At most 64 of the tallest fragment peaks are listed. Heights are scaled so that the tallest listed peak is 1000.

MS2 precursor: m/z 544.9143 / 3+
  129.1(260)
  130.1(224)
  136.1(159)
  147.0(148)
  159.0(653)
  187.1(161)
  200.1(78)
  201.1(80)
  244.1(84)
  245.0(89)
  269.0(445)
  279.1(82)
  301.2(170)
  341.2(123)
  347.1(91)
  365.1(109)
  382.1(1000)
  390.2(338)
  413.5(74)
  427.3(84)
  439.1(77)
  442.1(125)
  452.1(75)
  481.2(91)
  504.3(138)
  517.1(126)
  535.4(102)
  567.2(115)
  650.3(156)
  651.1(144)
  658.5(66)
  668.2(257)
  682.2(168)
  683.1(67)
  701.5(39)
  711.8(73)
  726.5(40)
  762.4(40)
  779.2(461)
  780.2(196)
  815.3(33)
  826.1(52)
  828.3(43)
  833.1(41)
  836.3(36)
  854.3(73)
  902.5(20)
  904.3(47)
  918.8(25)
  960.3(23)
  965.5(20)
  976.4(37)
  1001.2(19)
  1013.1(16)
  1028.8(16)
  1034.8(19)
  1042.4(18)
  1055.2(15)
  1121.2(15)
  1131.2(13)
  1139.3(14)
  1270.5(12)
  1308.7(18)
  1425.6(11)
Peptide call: NIHSSEWPDQYEK [near certain, 99%]
PTMs: none
Elemental formula: C72H101N19O25
Theoretical neutral mass: 1631.7216 Da
Intensity explained: 46%
Bonds covered: 8 of 12
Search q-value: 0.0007
Neutral mass: 1631.721 Da
Order not shown by the fragments: N1-H3, S5-E6, Y11-E12
Fragment matches: 129.1: y1-H2O | 136.1: imm. Y | 147.0: y1 | 159.0: imm. W | 200.1: a2 | 347.1: b3-H2O | 365.1: b3 | 390.2: y6²⁺ | 439.1: y3 | 452.1: b4 | 567.2: y4 | 650.3: b6-H2O | 668.2: b6 | 682.2: y5 | 683.1: y5 iso1 | 779.2: y6 | 780.2: y6 iso1 | 836.3: b7-H2O | 854.3: b7 | 965.5: y7

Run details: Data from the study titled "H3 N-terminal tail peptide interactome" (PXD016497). This one is from Xenopus laevis. Sample details: material: egg extract; extract: biotinylated H3.3 N-terminal tail peptide pull-down, streptavidin beads. Proteins were digested with trypsin. Fragmentation by HCD; spectra measured on Orbitrap Fusion. MS2 resolution: low (0.5 m/z tolerance).